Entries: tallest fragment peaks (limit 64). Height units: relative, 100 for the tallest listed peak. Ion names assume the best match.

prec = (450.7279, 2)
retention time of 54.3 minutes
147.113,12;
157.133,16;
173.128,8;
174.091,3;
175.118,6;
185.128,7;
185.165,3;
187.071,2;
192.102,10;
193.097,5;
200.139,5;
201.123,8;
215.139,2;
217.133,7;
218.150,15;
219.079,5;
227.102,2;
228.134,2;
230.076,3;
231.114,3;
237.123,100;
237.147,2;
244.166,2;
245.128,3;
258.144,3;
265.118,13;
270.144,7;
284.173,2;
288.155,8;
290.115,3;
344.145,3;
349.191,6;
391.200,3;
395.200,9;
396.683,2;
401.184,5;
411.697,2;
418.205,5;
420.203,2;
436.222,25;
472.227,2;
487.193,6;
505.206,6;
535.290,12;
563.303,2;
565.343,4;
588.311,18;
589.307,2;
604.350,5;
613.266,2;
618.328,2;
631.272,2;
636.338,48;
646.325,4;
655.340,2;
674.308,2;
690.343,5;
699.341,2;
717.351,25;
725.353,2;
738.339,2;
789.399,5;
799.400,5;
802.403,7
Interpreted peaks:
147.113: y(1)
218.150: y(2)
349.191: y(3)
436.222: y(4)
535.290: y(5)
636.338: y(6)
799.400: y(7)
265.118: b(2)
200.139: y(2)-H2O
201.123: y(2)-NH3
618.328: y(6)-H2O
391.200: y(7)-H2O^2
237.123: a(2)
219.079: internal SM
270.144: internal TVS-H2O
288.155: internal TVS
290.115: internal SMA
ID: TYTVSMAK
Confidence: 99%
Mods: none
Intensity explained: 56%
Backbone bonds with an ion: 7 of 7
Source protein: Lytic murein transglycosylase (B9G79_12350, A0A1Z3NA02)
Protein's organism: Bdellovibrio bacteriovorus
Measured neutral mass: 899.441 Da
Residues whose order the peaks leave open: none

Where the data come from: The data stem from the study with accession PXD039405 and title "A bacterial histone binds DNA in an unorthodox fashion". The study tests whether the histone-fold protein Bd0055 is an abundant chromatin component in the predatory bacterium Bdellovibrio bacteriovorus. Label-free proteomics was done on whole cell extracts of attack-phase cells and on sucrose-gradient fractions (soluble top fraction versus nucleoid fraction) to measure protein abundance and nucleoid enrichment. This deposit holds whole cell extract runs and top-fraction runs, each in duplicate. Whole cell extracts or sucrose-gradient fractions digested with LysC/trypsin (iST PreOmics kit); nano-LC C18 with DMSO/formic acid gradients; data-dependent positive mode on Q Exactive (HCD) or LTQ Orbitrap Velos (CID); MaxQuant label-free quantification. Sample conditions: organism: Bdellovibrio bacteriovorus; material: cells; extract: whole cell extract; method: Q Exactive, HCD, 120 min gradient. Enzyme: trypsin. The experiment used HCD for fragmentation.